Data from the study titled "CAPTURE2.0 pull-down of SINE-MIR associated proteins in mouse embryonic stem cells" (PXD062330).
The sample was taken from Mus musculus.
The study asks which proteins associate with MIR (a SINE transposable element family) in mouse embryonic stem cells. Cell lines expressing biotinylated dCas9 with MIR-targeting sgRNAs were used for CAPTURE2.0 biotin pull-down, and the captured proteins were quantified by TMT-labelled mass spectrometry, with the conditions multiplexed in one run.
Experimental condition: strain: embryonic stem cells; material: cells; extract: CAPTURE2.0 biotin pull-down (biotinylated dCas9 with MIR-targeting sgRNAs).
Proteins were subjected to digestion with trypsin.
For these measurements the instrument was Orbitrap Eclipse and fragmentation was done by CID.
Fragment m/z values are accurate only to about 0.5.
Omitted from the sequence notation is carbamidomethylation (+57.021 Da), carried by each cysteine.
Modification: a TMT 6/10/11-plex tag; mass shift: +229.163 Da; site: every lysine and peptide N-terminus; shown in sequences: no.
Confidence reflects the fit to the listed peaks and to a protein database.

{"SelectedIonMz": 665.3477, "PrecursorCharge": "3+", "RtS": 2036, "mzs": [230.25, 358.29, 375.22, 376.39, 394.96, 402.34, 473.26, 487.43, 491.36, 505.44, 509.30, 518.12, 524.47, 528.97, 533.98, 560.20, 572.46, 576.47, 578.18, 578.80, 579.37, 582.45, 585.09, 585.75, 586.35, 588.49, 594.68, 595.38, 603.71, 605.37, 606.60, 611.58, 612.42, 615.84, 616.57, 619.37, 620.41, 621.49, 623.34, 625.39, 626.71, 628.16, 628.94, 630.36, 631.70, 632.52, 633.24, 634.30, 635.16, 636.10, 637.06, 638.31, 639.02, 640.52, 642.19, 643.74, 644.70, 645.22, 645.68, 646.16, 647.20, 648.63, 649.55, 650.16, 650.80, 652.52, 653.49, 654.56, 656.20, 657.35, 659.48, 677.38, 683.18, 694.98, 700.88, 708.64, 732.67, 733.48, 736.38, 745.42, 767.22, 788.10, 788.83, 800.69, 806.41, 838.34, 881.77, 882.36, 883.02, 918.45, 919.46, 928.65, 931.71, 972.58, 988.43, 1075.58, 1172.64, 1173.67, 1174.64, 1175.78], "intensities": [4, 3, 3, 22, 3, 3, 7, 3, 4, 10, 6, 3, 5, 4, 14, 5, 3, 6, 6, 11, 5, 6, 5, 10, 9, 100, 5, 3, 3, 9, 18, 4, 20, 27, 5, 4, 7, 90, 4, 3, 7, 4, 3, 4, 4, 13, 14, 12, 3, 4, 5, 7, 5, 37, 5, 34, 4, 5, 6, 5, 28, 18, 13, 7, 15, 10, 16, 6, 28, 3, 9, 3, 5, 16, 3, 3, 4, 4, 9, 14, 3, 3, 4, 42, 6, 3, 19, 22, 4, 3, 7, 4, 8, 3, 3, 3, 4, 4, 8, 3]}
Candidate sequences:
1. SAEESPSGTLEATEK	99%
PTMs: only the fixed ones
Error: -2.2 ppm
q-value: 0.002
Measured neutral mass: 1993.021 Da
Order not fixed by the main ion series: S1-S5, P6-T9
Ions assigned: y1 376.39, y2 505.44, y3 606.60, y4 677.38, y5 806.41, y6 919.46, b5 733.48, b9 1075.58, b12^2 694.98, b13^2 745.42, b10-H2O^2 585.75, b13-H2O^2 736.38, b14-H2O^2 800.69